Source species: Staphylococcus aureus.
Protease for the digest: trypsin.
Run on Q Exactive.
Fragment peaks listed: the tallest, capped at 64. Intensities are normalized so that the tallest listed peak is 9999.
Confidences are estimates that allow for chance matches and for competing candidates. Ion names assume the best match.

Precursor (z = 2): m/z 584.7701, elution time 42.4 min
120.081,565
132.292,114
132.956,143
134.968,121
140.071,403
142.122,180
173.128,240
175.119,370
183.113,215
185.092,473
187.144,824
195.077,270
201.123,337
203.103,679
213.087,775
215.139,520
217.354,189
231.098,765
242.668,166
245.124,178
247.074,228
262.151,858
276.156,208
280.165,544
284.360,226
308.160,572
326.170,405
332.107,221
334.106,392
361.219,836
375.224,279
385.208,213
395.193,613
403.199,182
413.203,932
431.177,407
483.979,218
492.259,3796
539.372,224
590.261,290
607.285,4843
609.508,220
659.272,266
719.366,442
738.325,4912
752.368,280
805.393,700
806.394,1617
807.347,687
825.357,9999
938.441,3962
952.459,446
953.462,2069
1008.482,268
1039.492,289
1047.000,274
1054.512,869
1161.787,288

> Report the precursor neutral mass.
The expression (m/z − 1.00728) × 2 evaluates to 1167.526 Da.

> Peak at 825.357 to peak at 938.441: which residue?
A difference of 113.084 is observed; it matches leucine or isoleucine (L/I), residue mass 113.084.

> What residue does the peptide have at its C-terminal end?
The residue is arginine (R).

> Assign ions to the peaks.
175.119 = y1, 262.151 = y2, 361.219 = y3, 492.259 = y4, 607.285 = y5, 738.325 = y6, 825.357 = y7, 938.441 = y8, 1039.492 = y9, 231.098 = b2, 245.124 = y2-17, 590.261 = y5-17, 807.347 = y7-18, 213.087 = b2-18, 326.170 = b3-18, 413.203 = b4-18, 659.272 = b6-18, 203.103 = a2, 173.128 = internal LS-28, 183.113 = internal LS-18, 187.144 = internal TL-28, 201.123 = internal LS, 215.139 = internal TL, 247.074 = internal MD, 334.106 = internal SMD

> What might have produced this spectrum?
ETLSMDMVSR
ID confidence: very strong

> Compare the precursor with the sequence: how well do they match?
Compared with the calculated m/z (584.7705), the error amounts to -0.6 ppm.